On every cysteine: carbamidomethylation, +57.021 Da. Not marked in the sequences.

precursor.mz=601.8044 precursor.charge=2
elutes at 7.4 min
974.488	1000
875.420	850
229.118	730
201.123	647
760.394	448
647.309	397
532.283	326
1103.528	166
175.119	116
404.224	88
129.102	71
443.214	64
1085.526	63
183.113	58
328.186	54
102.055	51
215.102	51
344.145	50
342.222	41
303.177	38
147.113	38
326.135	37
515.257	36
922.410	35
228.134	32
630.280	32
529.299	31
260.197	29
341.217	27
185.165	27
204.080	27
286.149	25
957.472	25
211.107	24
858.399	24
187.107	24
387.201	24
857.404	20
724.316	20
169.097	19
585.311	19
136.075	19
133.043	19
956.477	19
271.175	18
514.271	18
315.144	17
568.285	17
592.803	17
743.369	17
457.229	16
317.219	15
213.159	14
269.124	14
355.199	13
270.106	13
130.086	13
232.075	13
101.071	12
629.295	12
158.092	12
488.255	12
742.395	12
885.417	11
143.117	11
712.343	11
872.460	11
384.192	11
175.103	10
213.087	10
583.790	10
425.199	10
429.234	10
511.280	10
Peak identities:
175.119: y1
303.177: y2
404.224: y3
532.283: y4
647.309: y5
760.394: y6
875.420: y7
974.488: y8
1103.528: y9
229.118: b2
328.186: b3
443.214: b4
158.092: y1-NH3
286.149: y2-NH3
387.201: y3-NH3
514.271: y4-H2O
515.257: y4-NH3
629.295: y5-H2O
630.280: y5-NH3
743.369: y6-NH3
857.404: y7-H2O
858.399: y7-NH3
956.477: y8-H2O
1085.526: y9-H2O
211.107: b2-H2O
425.199: b4-H2O
201.123: a2
592.803: p-H2O^2
187.107: VD-CO internal
215.102: VD internal
326.135: EVD-H2O internal
344.145: EVD internal
457.229: EVDL internal
101.071: immonium Q
102.055: immonium E
Candidate peptides:
1. VEVDLDQTQR (99%)
Mods: none | Mass error: +0.3 ppm | Explained intensity: 87% | Bonds covered: 9 of 9 | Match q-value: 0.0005 | Observed mass: 1201.594 Da | Residues whose order the peaks leave open: none

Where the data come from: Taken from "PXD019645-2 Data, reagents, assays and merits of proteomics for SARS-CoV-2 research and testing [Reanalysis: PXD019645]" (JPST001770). Proteins were proteolysed with trypsin. Instrument of acquisition: Orbitrap Fusion Lumos.